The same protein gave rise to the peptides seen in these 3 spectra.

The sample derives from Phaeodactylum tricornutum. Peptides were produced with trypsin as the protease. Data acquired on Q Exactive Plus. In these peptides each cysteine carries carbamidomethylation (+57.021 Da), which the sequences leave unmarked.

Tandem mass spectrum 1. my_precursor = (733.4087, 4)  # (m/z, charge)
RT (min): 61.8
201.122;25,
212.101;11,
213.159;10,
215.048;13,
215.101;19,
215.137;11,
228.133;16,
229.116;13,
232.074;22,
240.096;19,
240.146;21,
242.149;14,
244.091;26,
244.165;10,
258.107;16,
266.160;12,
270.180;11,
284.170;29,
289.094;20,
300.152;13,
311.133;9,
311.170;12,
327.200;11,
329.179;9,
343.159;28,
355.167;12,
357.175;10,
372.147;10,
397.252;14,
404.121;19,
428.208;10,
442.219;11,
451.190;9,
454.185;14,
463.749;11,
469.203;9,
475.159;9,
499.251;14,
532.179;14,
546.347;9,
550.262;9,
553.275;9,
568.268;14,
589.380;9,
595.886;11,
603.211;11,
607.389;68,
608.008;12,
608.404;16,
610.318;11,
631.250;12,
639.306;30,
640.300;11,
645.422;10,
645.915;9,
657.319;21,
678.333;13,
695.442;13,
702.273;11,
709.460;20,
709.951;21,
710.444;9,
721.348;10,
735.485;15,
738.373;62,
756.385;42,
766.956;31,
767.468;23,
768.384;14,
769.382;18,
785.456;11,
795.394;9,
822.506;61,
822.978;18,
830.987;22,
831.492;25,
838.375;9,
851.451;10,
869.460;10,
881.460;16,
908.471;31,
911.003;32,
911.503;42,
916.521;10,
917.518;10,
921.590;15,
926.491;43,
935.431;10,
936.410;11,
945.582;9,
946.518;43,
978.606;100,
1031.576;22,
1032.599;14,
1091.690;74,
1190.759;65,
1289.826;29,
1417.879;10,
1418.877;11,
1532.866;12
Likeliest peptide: AVEQAGTVIGIACQDGAVVLGVSKPILHK - firm
Explained peaks:
* 201.122 = int TV
* 213.159 = int VI
* 228.133 = int GAV
* 229.116 = int VE
* 232.074 = int AC
* 240.096 = int EQ-18
* 242.149 = int GIA
* 244.091 = int QD
* 258.107 = int EQ
* 266.160 = y2-18
* 270.180 = int VIG
* 284.170 = y2
* 289.094 = int CQ
* 300.152 = b3
* 327.200 = int GAVV
* 329.179 = int AGTV
* 343.159 = int DGAV
* 357.175 = int VEQ
* 372.147 = int QDGA
* 397.252 = y3
* 404.121 = int CQD
* 428.208 = b4
* 475.159 = int ACQD
* 499.251 = b5
* 546.347 = y10(2+)
* 595.886 = y11(2+)
* 607.389 = y5
* 639.306 = b7-18
* 640.300 = b7-17
* 645.422 = y12(2+)
* 657.319 = b7
* 735.485 = y6
* 738.373 = b8-18
* 756.385 = b8
* 766.956 = y15(2+)
* 822.506 = y7
* 830.987 = y16(2+)
* 831.492 = y16(2+) 13C
* 851.451 = b9-18
* 869.460 = b9
* 908.471 = b10-18
* 911.003 = y17(2+)
* 911.503 = y17(2+) 13C
* 921.590 = y8
* 926.491 = b10
* 946.518 = y18(2+)
* 978.606 = y9
* 1031.576 = y20(2+)
* 1091.690 = y10
* 1190.759 = y11
* 1289.826 = y12
* 1417.879 = y14
* 1418.877 = y14 13C

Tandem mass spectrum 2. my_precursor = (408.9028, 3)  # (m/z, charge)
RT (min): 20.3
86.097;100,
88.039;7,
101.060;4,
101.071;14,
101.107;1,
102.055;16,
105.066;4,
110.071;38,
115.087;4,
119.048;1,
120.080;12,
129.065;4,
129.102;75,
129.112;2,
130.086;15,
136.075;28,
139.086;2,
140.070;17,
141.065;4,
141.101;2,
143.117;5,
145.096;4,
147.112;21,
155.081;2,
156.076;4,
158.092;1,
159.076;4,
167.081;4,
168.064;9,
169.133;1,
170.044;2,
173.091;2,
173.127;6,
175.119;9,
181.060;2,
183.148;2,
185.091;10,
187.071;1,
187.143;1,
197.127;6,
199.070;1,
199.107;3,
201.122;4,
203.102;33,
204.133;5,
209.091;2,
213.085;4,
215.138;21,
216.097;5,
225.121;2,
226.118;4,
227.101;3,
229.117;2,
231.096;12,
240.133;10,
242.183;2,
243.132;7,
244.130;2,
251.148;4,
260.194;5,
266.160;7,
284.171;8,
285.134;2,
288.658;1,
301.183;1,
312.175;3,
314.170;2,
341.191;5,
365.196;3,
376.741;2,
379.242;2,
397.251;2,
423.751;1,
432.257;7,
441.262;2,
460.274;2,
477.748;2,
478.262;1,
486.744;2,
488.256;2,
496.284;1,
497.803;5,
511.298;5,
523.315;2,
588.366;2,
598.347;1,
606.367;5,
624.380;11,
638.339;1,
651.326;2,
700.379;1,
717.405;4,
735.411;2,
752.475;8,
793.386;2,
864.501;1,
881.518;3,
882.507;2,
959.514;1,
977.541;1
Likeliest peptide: TELEKLNLHK - firm
Explained peaks:
* 86.097 = L/I immonium
* 101.107 = K immonium
* 102.055 = E immonium
* 110.071 = H immonium
* 129.102 = y1-18
* 130.086 = y1-17
* 147.112 = y1
* 203.102 = a2
* 213.085 = b2-18
* 231.096 = b2
* 266.160 = y2-18
* 284.171 = y2
* 376.741 = y6(2+)
* 379.242 = y3-18
* 397.251 = y3
* 432.257 = y7-18(2+)
* 441.262 = y7(2+)
* 497.803 = y8(2+)
* 511.298 = y4
* 624.380 = y5
* 752.475 = y6
* 881.518 = y7

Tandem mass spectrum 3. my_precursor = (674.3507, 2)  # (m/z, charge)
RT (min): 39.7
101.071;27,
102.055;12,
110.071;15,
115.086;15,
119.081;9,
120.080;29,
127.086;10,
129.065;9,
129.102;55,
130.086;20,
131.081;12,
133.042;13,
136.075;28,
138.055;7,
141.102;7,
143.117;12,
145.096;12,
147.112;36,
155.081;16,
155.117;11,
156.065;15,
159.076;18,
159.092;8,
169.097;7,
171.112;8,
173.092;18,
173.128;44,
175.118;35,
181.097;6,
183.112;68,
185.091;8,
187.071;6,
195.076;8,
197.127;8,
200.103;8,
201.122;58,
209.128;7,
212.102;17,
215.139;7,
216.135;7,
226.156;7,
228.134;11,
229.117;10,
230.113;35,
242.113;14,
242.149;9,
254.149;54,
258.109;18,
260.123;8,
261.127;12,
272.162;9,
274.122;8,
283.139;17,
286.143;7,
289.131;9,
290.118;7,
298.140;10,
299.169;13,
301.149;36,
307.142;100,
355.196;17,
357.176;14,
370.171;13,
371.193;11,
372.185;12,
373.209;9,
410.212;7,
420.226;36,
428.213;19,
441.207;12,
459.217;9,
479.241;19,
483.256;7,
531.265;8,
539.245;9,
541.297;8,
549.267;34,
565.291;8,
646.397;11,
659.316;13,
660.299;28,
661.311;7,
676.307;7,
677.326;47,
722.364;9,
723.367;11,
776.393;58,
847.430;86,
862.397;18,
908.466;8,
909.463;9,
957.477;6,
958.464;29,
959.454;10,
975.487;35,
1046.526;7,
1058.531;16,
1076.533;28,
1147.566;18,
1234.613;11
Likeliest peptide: LSATQAVQEICK - firm
Explained peaks:
* 101.071 = Q immonium
* 102.055 = E immonium
* 129.102 = y1-18
* 130.086 = y1-17
* 131.081 = int SA-28
* 133.042 = C(cam) immonium
* 143.117 = int AV-28
* 145.096 = int AT-28
* 147.112 = y1
* 155.081 = int AT-18
* 159.076 = int SA
* 171.112 = int AV
* 173.092 = int AT
* 173.128 = a2
* 183.112 = b2-18
* 200.103 = int QA
* 201.122 = b2
* 212.102 = int TQ-18
* 228.134 = int VQ
* 230.113 = int TQ
* 242.113 = int SAT-18
* 254.149 = b3-18
* 258.109 = int QE
* 260.123 = int SAT
* 272.162 = b3
* 274.122 = int IC
* 283.139 = int ATQ-18
* 289.131 = y2-18
* 290.118 = y2-17
* 299.169 = int QAV
* 301.149 = int ATQ
* 307.142 = y2
* 355.196 = b4-18
* 357.176 = int VQE
* 371.193 = int QEI
* 372.185 = int ATQA
* 373.209 = b4
* 420.226 = y3
* 428.213 = int AVQE
* 479.241 = y8-18(2+)
* 483.256 = b5-18
* 549.267 = y4
* 565.291 = y10-18(2+)
* 659.316 = y5-18
* 660.299 = y5-17
* 677.326 = y5
* 776.393 = y6
* 847.430 = y7
* 957.477 = y8-18
* 958.464 = y8-17
* 975.487 = y8
* 1058.531 = y9-18
* 1076.533 = y9
* 1147.566 = y10
* 1234.613 = y11

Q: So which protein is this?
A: Proteasome subunit alpha type (PHATRDRAFT_5685, B7GCR3).

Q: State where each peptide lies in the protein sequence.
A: AVEQAGTVIGIACQDGAVVLGVSKPILHK (30-58), TELEKLNLHK (179-188), LSATQAVQEICK (191-202).

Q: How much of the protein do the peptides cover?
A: The covered part amounts to 51 of 258 residues (20%).